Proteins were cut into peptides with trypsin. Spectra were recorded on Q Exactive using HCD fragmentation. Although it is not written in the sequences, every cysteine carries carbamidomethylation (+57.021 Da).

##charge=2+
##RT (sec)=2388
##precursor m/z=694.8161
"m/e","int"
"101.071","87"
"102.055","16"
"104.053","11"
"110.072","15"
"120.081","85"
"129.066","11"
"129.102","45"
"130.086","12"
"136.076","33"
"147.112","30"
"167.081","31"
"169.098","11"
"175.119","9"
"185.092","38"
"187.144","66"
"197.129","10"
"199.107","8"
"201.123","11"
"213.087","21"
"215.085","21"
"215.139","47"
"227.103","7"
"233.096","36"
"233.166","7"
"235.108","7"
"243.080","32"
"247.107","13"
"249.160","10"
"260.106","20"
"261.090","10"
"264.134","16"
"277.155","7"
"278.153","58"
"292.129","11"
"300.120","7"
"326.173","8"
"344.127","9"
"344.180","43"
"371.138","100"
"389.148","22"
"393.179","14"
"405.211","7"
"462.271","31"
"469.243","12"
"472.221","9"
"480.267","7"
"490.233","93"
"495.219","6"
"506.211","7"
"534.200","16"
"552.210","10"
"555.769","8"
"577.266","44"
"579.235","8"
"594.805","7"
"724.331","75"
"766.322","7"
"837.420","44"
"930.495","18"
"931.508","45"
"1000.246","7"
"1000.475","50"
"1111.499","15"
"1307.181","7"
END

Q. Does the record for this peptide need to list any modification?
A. No modification to report.

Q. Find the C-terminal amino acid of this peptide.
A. Lysine [K].

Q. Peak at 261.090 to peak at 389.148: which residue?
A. The peaks are 128.058 apart, matching glutamine (Q) with residue mass 128.059.

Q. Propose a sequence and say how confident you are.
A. EMQYIFSPDMK, 99%

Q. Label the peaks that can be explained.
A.
ion	m/z
b3-18	371.138
y4	490.233
immonium Q	101.071
immonium F	120.081
y6	724.331
y2	278.153
y8	1000.475
y1-18	129.102
y5	577.266
y7	837.420
SP internal	185.092
a2	233.096
immonium Y	136.076
b2-18	243.080
SP-18 internal	167.081
y1	147.112
b3	389.148
PD internal	213.087
MQ internal	260.106
a1	102.055
QY-28 internal	264.134
b4-18	534.200
y3	393.179
y1-17	130.086
immonium M	104.053
QY internal	292.129
b4	552.210
YI-28 internal	249.160
b2	261.090
PDM internal	344.127
y4-18	472.221
y9-18^2	555.769
FS internal	235.108
SPD internal	300.120
QYI internal	405.211
YI internal	277.155

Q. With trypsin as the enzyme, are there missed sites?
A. Missed cleavages: none.

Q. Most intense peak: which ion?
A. At m/z 371.138: b3-18, corresponding to the first 3 residues (EMQ), charge 1+ after loss of water.